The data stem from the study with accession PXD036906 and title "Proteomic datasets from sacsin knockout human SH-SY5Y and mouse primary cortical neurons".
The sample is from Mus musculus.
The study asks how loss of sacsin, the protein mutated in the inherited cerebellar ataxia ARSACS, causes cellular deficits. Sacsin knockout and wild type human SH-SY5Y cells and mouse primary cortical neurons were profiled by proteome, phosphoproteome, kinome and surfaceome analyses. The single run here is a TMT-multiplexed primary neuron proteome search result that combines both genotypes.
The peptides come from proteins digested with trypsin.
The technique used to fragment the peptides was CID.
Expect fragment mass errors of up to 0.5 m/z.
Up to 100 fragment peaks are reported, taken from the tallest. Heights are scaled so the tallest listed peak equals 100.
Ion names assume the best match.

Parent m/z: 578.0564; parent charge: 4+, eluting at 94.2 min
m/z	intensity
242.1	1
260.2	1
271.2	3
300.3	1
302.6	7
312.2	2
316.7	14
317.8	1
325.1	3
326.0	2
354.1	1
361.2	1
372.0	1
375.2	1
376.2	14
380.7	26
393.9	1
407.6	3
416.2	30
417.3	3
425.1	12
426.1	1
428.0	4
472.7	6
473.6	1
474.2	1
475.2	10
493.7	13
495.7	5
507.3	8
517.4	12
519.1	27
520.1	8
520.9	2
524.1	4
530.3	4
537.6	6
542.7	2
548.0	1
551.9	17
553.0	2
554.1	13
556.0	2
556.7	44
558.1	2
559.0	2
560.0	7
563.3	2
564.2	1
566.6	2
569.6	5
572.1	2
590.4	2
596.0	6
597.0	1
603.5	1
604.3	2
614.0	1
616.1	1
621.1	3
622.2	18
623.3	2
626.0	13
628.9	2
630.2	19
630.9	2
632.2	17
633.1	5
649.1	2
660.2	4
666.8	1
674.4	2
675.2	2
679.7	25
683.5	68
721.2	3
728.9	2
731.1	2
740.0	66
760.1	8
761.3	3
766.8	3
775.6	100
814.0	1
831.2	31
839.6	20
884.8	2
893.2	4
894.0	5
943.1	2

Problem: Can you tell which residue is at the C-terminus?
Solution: Arginine [R].

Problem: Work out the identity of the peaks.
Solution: 775.6: y13++ | 683.5: y11++ | 740.0: y12++ | 831.2: b5+ | 416.2: b5++ | 519.1: b2+ | 380.7: b4++ | 839.6: y14++ | 551.9: y9++ | 632.2: b3+ | 316.7: b3++ | 626.0: y10++ | 493.7: y12+++ | 517.4: y13+++ | 425.1: y3+ | 520.1: b2+ M+1 | 633.1: b3+ M+1 | 495.7: y8++ | 660.2: b9++ | 524.1: y4+ | 426.1: y3+ M+1

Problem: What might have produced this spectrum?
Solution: {"(tmt)-EC(cam)LQALDFLHSNQVIHR": "99%"}

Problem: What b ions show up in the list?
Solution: b2, b3, b4, b5 and b9.

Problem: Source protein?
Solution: Serine/threonine-protein kinase PAK 3 (Pak3, Q61036), residues 385 to 401.

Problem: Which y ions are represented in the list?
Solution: y3, y4, y8, y9, y10, y11, y12, y13 and y14.

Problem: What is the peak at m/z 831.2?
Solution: The peak at m/z 831.2 is assigned to b5+, which represents the first 5 residues (ECLQA), charge 1+.